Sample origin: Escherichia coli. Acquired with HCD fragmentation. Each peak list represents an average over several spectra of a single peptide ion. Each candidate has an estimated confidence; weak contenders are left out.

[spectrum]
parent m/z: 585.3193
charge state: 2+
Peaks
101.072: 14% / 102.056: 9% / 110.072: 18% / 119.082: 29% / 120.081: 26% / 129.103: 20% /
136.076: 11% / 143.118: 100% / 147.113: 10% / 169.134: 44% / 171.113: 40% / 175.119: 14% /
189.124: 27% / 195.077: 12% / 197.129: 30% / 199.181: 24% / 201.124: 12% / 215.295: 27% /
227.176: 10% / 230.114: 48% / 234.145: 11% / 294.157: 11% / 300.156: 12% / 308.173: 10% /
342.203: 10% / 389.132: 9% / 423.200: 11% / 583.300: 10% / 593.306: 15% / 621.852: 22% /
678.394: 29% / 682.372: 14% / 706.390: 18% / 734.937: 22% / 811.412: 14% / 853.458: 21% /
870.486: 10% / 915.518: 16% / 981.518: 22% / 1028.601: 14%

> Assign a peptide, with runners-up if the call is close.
{"GIEVGHIFQLG": 0.99}

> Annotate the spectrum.
| m/z | ion |
|---|---|
| 189.12 | y2 |
| 870.49 | y8 |
| 171.11 | b2 |
| 300.16 | b3 |
| 593.31 | b6 |
| 706.39 | b7 |
| 853.46 | b8 |
| 981.52 | b9 |
| 143.12 | a2 |
| 678.39 | a7 |
| 294.16 | internal VGH |
| 308.17 | internal GHI |
| 342.20 | internal IEV |
| 423.20 | internal EVGH |
| 101.07 | imm Q |
| 102.06 | imm E |
| 110.07 | imm H |
| 120.08 | imm F |